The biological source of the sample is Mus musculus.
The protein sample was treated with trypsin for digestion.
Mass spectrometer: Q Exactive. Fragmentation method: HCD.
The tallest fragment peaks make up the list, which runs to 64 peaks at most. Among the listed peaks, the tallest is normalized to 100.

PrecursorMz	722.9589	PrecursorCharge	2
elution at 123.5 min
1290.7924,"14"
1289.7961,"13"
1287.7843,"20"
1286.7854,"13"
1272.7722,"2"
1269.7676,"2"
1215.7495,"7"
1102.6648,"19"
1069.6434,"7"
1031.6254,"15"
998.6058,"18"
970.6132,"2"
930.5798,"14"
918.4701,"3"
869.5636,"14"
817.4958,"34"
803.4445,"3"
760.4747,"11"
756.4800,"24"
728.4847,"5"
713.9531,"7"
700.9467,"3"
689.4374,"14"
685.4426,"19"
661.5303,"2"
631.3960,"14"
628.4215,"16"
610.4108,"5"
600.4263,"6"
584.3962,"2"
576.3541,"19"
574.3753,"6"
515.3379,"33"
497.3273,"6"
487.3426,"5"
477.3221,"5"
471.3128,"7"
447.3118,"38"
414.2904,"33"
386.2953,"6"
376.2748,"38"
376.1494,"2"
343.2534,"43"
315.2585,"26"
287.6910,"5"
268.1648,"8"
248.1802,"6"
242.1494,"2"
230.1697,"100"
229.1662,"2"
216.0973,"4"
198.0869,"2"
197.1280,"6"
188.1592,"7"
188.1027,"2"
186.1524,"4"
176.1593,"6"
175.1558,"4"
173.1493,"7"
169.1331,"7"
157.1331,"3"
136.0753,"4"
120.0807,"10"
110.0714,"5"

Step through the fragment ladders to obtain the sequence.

Precursor: m/z 722.9589; charge: 2+; neutral mass: 1443.903 Da.

y ladder from the C-terminus, baseline water + proton = 19.018:
y1 376.2748: +357.2570 = K(+229.16)
y2 447.3118: +71.0370 = A
y3 576.3541: +129.0423 = E
y4 689.4374: +113.0833 = L/I
y5 760.4747: +71.0373 = A
y6 817.4958: +57.0211 = G
y7 930.5798: +113.0840 = L/I
y8 1031.6254: +101.0456 = T
y9 1102.6648: +71.0394 = A
Spacing between the final y ion and MH+: 342.25 = L/I with the terminal +229.16

b series read N-terminus first; origin at a proton (1.007):
b1 343.2534: +342.2461 = L/I with the terminal +229.16
b2 414.2904: +71.0370 = A
b3 515.3379: +101.0475 = T
b4 628.4215: +113.0836 = L/I
b5 685.4426: +57.0211 = G
b6 756.4800: +71.0374 = A
b7 869.5636: +113.0836 = L/I
b8 998.6058: +129.0422 = E
b9 1069.6434: +71.0376 = A
From the end of the b ladder to the whole peptide (MH+, less water): 357.26 = K(+229.16)

With a calculated mass of 1443.907 Da, (tmt)-LATLGALEAK(tmt) is the matched peptide. The masses do not tell L from I, so that choice is not read from the ladders.

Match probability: 0.99
Identified fragments: 230.1697 -> tag ion, 242.1494 -> internal-LGA, 315.2585 -> a1, 343.2534 -> b1, 376.2748 -> y1, 386.2953 -> a2, 414.2904 -> b2, 447.3118 -> y2, 487.3426 -> a3, 497.3273 -> b3-18, 515.3379 -> b3, 576.3541 -> y3, 600.4263 -> a4, 610.4108 -> b4-18, 628.4215 -> b4, 685.4426 -> b5, 689.4374 -> y4, 713.9531 -> prec-18^2, 728.4847 -> a6, 756.4800 -> b6, 760.4747 -> y5, 817.4958 -> y6, 869.5636 -> b7, 930.5798 -> y7, 970.6132 -> a8, 998.6058 -> b8, 1031.6254 -> y8, 1069.6434 -> b9, 1102.6648 -> y9